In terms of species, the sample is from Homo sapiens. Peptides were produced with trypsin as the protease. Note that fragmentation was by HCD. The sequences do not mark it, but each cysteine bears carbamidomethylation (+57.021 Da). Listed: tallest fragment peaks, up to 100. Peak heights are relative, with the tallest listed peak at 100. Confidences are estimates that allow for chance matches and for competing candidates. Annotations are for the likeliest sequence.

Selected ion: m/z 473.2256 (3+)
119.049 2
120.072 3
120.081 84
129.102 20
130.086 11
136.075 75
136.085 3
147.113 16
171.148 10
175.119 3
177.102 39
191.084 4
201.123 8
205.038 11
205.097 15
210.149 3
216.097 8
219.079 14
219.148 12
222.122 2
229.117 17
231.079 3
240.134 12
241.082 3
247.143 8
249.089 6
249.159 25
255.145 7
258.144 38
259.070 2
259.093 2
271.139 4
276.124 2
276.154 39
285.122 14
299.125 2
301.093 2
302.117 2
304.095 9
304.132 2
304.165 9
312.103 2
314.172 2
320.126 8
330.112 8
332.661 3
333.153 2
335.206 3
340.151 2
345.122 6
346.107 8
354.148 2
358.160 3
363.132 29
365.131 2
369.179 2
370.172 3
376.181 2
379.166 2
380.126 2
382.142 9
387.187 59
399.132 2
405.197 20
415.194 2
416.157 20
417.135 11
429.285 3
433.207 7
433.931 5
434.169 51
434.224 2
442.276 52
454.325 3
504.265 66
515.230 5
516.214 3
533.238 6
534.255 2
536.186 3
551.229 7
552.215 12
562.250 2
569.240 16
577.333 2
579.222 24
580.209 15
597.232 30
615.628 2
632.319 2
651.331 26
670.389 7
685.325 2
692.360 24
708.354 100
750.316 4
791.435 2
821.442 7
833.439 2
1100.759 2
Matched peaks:
* 147.113 = y1 +K
* 276.154 = y2 +E
* 405.197 = y3 +E
* 504.265 = y4 +V
* 651.331 = y5 +F
* 708.354 = y6 +G
* 821.442 = y7 +I
* 216.097 = b2 +NT
* 363.132 = b3 +M(ox)
* 434.169 = b4 +A
* 597.232 = b5 +Y
* 129.102 = y1-H2O
* 130.086 = y1-NH3
* 258.144 = y2-H2O
* 387.187 = y3-H2O
* 345.122 = b3-H2O
* 346.107 = b3-NH3
* 370.172 = b4-CH4SO
* 416.157 = b4-H2O
* 533.238 = b5-CH4SO
* 579.222 = b5-H2O
* 580.209 = b5-NH3
* 750.316 = b7-NH3
* 569.240 = a5
* 177.102 = int(GF-CO)
* 191.084 = int(M(ox)A-CO)
* 201.123 = int(VE-CO)
* 205.097 = int(GF)
* 219.079 = int(M(ox)A)
* 219.148 = int(FV-CO)
* 229.117 = int(VE)
* 231.079 = int(TM(ox)-H2O)
* 241.082 = int(EE-H2O)
* 247.143 = int(FV)
* 249.089 = int(TM(ox))
* 259.093 = int(EE)
* 302.117 = int(TM(ox)A-H2O)
* 304.165 = int(GFV)
* 320.126 = int(TM(ox)A)
* 340.151 = int(VEE-H2O)
* 358.160 = int(VEE)
* 382.142 = int(M(ox)AY)
* 433.207 = int(GFVE)
* 120.081 = immonium F
* 136.075 = immonium Y
Hits:
- NTM(ox)AYIGFVEEK (0.99)
Mods: oxidation on M3; Formula: C63H96N14O21S; Monoisotopic mass: 1416.6595 Da; Source protein: PDZ and LIM domain protein 5 (PDLIM5, Q96HC4); Location: 451-462; Precursor neutral mass: 1416.655 Da; Residues whose order the peaks leave open: N1-T2